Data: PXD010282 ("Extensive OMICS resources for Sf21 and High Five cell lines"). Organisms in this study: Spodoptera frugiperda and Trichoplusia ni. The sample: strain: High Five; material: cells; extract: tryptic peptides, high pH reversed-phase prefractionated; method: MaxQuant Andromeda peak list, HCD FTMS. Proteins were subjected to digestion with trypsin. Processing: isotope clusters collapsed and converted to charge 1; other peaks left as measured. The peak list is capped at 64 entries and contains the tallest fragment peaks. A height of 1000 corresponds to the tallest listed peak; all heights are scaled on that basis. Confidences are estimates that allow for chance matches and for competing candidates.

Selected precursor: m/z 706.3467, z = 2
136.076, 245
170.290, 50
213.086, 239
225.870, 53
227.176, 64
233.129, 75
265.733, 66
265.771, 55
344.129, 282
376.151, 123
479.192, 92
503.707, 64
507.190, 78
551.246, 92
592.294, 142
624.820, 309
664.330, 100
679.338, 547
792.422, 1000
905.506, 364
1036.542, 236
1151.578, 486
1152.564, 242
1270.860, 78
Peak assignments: 136.076 -> Imm-Y; 213.086 -> int(PD); 227.176 -> int(IL); 233.129 -> a2; 344.129 -> int(PDM); 376.151 -> b3; 507.190 -> b4; 624.820 -> y11(2+); 679.338 -> y6; 792.422 -> y7; 905.506 -> y8; 1036.542 -> y9; 1151.578 -> y10
Candidates:
1. YPDMILSSSRDK, probability 99%
PTMs: none; Formula: C60H98N16O21S; Monoisotopic mass: 1410.6813 Da; Mass error: -1.7 ppm; Protein: Small ribosomal subunit protein RACK1 (LOC118272196, A0A2H1WAA4); Organism: Spodoptera frugiperda; Measured neutral mass: 1410.679 Da; Order taken from the database: S7-K12